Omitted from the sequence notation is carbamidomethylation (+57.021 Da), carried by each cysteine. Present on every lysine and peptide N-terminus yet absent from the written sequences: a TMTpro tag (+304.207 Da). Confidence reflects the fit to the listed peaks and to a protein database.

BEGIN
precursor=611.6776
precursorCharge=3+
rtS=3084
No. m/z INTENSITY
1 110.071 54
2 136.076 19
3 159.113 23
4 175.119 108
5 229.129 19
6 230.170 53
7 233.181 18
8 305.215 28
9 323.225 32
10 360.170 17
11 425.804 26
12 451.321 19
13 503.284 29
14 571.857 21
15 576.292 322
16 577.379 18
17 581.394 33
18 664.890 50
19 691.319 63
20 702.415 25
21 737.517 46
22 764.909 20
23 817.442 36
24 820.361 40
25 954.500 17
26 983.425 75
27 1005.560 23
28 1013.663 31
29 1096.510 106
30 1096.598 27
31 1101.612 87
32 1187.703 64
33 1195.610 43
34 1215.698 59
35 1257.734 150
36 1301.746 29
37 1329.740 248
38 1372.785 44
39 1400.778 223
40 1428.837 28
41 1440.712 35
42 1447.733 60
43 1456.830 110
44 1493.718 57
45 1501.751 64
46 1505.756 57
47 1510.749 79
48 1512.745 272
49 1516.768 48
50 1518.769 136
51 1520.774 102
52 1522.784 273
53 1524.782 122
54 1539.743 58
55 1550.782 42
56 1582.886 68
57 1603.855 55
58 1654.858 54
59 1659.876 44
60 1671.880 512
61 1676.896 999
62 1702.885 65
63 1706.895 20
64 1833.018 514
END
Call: KLYEDAQMAR (prob. 99%)
Modified residues: only the fixed ones; Molecular formula: C68[13C]14H135N17[15N]4O23S; Error: -0.1 ppm; Intensity explained: 29%; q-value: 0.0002; Neutral mass: 1832.011 Da; Residues the ladder does not order: M8-A9
Peak assignments: p 1833.018 | y5 576.292 | b5 1257.734 | b7 1456.830 | y1 175.119 | y9 1096.510 | y8 983.425 | y6 691.319 | b6 2+ 664.890 | b1 737.517 | y7 820.361 | b3 1013.663 | a7 1428.837 | intact tag 305.215 | b2 2+ 425.804 | b4 2+ 571.857 | y2-NH3 229.129 | Imm-Y 136.076 | y3-NH3 360.170

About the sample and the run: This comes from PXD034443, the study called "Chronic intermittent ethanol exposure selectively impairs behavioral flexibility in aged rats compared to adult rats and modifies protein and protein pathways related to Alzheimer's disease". The sample comes from Rattus norvegicus. Conditions of this sample: material: hippocampus; time: young adult (8 weeks old at start); tmt mix: ethanol gavage and water gavage rats; fraction: 6. Digestion enzyme: trypsin. Run on Q Exactive HF.